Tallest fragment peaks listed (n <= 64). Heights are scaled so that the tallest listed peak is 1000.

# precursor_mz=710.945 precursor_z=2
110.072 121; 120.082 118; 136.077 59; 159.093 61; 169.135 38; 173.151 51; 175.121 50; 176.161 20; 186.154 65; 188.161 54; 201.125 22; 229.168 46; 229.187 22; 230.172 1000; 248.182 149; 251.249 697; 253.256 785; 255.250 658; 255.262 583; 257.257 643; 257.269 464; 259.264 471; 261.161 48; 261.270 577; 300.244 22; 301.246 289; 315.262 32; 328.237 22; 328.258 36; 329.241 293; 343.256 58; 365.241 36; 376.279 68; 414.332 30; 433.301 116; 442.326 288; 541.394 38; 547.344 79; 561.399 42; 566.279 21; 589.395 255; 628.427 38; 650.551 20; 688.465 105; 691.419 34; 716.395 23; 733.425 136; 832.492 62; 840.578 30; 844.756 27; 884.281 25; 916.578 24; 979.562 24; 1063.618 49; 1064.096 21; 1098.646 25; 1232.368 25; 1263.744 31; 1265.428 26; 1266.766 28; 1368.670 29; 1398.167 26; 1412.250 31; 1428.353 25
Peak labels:
- y1, 376.279
- y2, 433.301
- y3, 547.344
- y4, 733.425
- y5, 832.492
- y6, 979.562
- b1, 329.241
- b2, 442.326
- b3, 589.395
- b4, 688.465
- y4-NH3, 716.395
- a1, 301.246
- a2, 414.332
- a3, 561.399
- imm F, 120.082
- imm W, 159.093
- intact tag, 230.172
Best hit: [TMT6plex]-VLFVWNGK[TMT6plex]
Probability: 99%
Not ruled out: none in contention
Matched intensity: 32%; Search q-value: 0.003; Observed mass: 1419.875 Da

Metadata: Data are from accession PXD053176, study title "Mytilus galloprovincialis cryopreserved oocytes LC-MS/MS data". Sample from Mytilus galloprovincialis. The study tests how two cryoprotectants, dimethyl sulfoxide and ethylene glycol, affect Mediterranean mussel oocytes, either alone with flash freezing or followed by monitored slow freezing, against seawater controls. Oocytes from four females were split into five treatments. The 20 samples were TMT-labelled and pooled, so each run holds a mix of conditions. Conditions of this sample: material: oocytes; multiplexed conditions: seawater control, DMSO 1.5 M, ethylene glycol 1.5 M, each cryoprotectant with flash freezing or monitored slow freezing; fraction: 8. The digest was prepared with trypsin. The experiment used LTQ Orbitrap Elite as its mass spectrometer.